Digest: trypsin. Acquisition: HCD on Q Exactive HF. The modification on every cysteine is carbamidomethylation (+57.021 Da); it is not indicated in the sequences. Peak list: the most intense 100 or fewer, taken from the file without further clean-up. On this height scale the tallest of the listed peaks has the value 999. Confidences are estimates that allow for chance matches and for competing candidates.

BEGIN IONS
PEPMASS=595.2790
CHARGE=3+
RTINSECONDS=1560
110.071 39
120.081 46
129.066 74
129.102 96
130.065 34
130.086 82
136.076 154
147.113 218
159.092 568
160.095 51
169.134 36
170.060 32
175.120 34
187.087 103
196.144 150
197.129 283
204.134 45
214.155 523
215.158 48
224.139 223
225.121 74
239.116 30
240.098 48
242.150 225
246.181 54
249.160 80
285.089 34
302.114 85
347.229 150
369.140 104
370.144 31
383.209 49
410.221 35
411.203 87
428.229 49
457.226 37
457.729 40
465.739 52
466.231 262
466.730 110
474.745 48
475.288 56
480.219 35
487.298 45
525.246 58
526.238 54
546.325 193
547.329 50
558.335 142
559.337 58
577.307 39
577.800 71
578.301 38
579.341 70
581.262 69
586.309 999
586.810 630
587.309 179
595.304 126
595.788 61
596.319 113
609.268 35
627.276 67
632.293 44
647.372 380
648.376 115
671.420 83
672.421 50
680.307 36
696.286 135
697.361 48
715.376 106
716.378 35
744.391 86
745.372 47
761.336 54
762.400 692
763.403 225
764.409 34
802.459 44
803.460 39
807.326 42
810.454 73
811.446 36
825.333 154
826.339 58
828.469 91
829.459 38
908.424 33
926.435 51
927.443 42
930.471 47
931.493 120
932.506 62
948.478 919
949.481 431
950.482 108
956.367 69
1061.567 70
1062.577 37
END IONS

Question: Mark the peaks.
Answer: {"147.113": "y1", "204.134": "y2", "480.219": "y4", "581.262": "y5", "696.286": "y6", "825.333": "y7", "956.367": "y8", "715.376": "b6", "828.469": "b7", "129.102": "y1-H2O", "130.086": "y1-NH3", "632.293": "y6-CH4SO", "761.336": "y7-CH4SO", "807.326": "y7-H2O", "526.238": "y9-H2O²⁺", "697.361": "b6-H2O", "810.454": "b7-H2O", "249.160": "a2", "110.071": "imm. H", "136.076": "imm. Y", "716.378": "b6+i", "826.339": "y7+i"}

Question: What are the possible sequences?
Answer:
1. YITHVTLMEDTM[Oxidation]EGK - almost certain
Likely interfering peptide: QLWDTAQTVK/2 at m/z 595.31, with b2 242.150, y2 246.181, y3 347.229, b3 428.229, y4 475.288, y5 546.325, y6 647.372, y7 762.400, y8 948.478, y9 1061.567